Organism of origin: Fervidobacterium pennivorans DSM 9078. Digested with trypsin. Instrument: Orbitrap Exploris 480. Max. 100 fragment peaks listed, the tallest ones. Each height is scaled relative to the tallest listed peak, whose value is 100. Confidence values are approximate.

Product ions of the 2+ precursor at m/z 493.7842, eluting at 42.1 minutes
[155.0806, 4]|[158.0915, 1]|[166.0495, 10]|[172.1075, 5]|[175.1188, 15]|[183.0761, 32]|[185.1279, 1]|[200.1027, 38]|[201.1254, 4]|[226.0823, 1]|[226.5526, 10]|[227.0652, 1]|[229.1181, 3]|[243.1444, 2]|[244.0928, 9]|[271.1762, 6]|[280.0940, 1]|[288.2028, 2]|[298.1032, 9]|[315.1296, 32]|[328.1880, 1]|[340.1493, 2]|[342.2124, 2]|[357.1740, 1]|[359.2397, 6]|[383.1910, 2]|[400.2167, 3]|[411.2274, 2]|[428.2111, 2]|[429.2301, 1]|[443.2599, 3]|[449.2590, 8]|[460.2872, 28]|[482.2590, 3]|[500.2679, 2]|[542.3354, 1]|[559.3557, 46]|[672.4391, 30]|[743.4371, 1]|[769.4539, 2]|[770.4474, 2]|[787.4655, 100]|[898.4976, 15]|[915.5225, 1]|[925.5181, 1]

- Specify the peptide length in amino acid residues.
  9 residues.

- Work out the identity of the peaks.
  m/z 787.4655: y7
m/z 559.3557: y5
m/z 200.1027: b2
m/z 183.0761: b2-NH3
m/z 315.1296: b3
m/z 672.4391: y6
m/z 460.2872: y4
m/z 898.4976: y8-NH3
m/z 175.1188: y1
m/z 244.0928: int(QD)
m/z 298.1032: b3-NH3
m/z 449.2590: y8-H2O(2+)
m/z 359.2397: y3
m/z 271.1762: y2-NH3
m/z 172.1075: a2
m/z 229.1181: int(DI)
m/z 400.2167: a4
m/z 443.2599: y4-NH3
m/z 288.2028: y2
m/z 342.2124: y3-NH3
m/z 770.4474: y7-NH3
m/z 428.2111: b4
m/z 769.4539: y7-H2O
m/z 915.5225: y8
m/z 357.1740: int(QDI)
m/z 185.1279: int(AI)
m/z 158.0915: y1-NH3
m/z 328.1880: int(DIV)

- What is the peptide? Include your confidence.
  AQDIVTAIR
Est. probability: 0.99

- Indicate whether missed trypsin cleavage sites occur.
  Count: 0.

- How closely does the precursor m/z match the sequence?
  Theoretical m/z = 493.7851, thus error = -1.8 ppm.

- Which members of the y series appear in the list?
  y1, y2, y3, y4, y5, y6, y7 and y8.